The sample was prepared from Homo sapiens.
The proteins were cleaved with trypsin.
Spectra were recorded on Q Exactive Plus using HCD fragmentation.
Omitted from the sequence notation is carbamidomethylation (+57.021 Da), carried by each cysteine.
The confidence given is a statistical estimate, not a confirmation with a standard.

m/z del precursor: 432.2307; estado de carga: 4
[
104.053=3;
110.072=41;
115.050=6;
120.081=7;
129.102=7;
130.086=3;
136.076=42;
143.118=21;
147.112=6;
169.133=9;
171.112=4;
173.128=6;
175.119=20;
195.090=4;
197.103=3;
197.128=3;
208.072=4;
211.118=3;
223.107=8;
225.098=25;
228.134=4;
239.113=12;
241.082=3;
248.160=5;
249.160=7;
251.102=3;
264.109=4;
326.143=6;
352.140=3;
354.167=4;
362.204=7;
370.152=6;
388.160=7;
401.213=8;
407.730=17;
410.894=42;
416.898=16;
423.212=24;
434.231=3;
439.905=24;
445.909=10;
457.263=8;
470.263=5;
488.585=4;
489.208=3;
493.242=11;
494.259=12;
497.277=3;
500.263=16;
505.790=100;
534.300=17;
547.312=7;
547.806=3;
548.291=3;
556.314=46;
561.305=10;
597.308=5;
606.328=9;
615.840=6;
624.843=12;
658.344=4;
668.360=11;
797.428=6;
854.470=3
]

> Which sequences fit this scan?
GGIYSHTPVSLGRPER, 99%

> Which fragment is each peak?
{"110.072": "imm. H", "115.050": "b2", "136.076": "imm. Y", "143.118": "int. GI-CO", "169.133": "int. PV-CO", "171.112": "int. GI", "175.119": "y1", "197.103": "int. SH-CO", "197.128": "int. PV", "211.118": "int. HT-CO", "223.107": "int. YS-CO", "225.098": "int. SH", "228.134": "b3", "239.113": "int. HT", "251.102": "int. YS", "326.143": "int. SHT", "370.152": "int. YSH-H2O", "388.160": "int. YSH", "401.213": "y3", "407.730": "y7++", "416.898": "y11+++", "445.909": "y12+++", "457.263": "y8++", "489.208": "int. YSHT", "497.277": "y9-NH3++", "500.263": "y13+++", "505.790": "y9++", "547.312": "y10-H2O++", "547.806": "y10-NH3++", "556.314": "y10++", "597.308": "y5-NH3", "615.840": "y11-H2O++", "624.843": "y11++", "668.360": "y12++", "797.428": "y7-NH3"}